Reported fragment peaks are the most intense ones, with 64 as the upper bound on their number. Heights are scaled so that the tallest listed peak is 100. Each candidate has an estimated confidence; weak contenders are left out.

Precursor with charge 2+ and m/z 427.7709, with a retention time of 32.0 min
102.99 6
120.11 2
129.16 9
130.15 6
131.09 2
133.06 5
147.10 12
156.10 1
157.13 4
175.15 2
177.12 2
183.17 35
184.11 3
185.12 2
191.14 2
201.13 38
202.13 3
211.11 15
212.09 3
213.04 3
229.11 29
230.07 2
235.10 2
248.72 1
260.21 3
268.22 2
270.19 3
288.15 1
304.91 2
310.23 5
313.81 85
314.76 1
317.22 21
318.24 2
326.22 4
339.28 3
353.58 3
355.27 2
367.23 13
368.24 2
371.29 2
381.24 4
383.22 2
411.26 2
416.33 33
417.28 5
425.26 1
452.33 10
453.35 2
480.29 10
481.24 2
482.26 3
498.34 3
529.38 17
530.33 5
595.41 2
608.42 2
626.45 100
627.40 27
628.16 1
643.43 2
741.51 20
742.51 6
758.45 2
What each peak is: 147.10: y1 +K; 260.21: y2 +L; 317.22: y3 +G; 416.33: y4 +V; 529.38: y5 +L; 626.45: y6 +P; 313.81: y6(2+); 741.51: y7 +D; 229.11: b2 +ID; 326.22: b3 +P; 595.41: b6 +LVG; 129.16: y1-H2O; 211.11: b2-H2O; 201.13: a2; 417.28: y4 iso1; 530.33: y5 iso1; 627.40: y6 iso1; 742.51: y7 iso1
ID: IDPLVGLK
Estimated confidence: 0.99
Competing matches: -
Formula: C40H71N9O11
Bond coverage: 7 of 7
Protein match: DNA-directed RNA polymerase subunit beta' (rpoC, B8I5N3)
Protein positions: 1134-1141
Observed mass: 853.527 Da

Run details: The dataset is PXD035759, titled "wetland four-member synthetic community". A four-species synthetic wetland community (cellulolytic fermenter, sulfate reducer, hydrogenotrophic and acetoclastic methanogens) was grown on cellulose for 7 days, with or without daily sulfate addition, to study cross-feeding and the response to sulfate intrusion. Conditions of this sample: organism: Ruminiclostridium cellulolyticum + Desulfovibrio vulgaris + Methanospirillum hungatei + Methanosaeta concilii; strain: H10 + Hildenborough + JF-1 + GP6; material: cells (quad-culture cell pellet); medium: modified VM medium with 10 g/L cellulose. Protease used: trypsin. The spectra come from LTQ Orbitrap Elite, and fragmentation was by HCD. The fragment scans are low resolution (about ±0.5 m/z).